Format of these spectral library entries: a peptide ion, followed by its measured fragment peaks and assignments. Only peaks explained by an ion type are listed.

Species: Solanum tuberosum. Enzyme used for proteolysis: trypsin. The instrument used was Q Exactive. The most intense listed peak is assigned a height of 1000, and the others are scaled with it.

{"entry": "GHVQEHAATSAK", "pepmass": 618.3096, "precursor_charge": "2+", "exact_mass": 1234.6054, "x": [147.113, 167.092, 195.087, 218.150, 294.156, 422.214, 548.304, 589.796, 942.458, 1041.530], "abundance": [25, 36, 259, 14, 106, 53, 81, 100, 928, 1000], "ion": ["y1", "a2", "b2", "y2", "b3", "b4", "y6", "y11++", "y9", "y10"]}
Confidence: 0.99

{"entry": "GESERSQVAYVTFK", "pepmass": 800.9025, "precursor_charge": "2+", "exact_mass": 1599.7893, "x": [120.081, 129.102, 136.076, 147.113, 294.181, 395.228, 472.725, 494.298, 554.258, 707.869, 774.342, 791.896, 873.411, 944.446, 1079.517, 1107.505, 1178.582, 1206.573, 1279.625, 1307.619, 1426.698, 1454.692], "abundance": [11, 10, 12, 20, 100, 152, 36, 49, 81, 72, 78, 227, 170, 785, 219, 1000, 765, 997, 255, 922, 412, 422], "ion": ["imm F", "y1-H2O", "imm Y", "y1", "y2", "y3", "b9++", "y4", "b10++", "y12++", "b7", "parent-H2O++", "b8", "b9", "a10", "b10", "a11", "b11", "a12", "b12", "a13", "b13"]}
Confidence: 0.99

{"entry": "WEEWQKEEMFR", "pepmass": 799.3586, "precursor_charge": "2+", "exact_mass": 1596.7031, "x": [288.135, 316.129, 322.187, 445.171, 453.228, 475.228, 568.764, 573.229, 577.275, 582.269, 603.255, 631.251, 632.791, 641.796, 693.299, 697.312, 706.317, 711.311, 759.310, 790.844, 822.378, 839.405, 950.440, 967.464, 1016.444, 1136.515, 1153.542, 1265.563, 1282.585, 1411.626], "abundance": [33, 70, 16, 105, 57, 26, 14, 13, 83, 125, 23, 34, 154, 181, 29, 51, 189, 375, 29, 373, 30, 609, 162, 627, 36, 50, 870, 133, 1000, 369], "ion": ["a2", "b2", "y2", "b3", "y3", "y7-H2O++", "y8-NH3++", "internal EEWQ", "y8++", "y4", "a4", "b4", "y9-H2O++", "y9++", "y5-H2O", "y10-H2O++", "y10++", "y5", "b5", "parent-NH3++", "y6-NH3", "y6", "y7-NH3", "y7", "b7", "y8-NH3", "y8", "y9-NH3", "y9", "y10"]}
Confidence: 0.99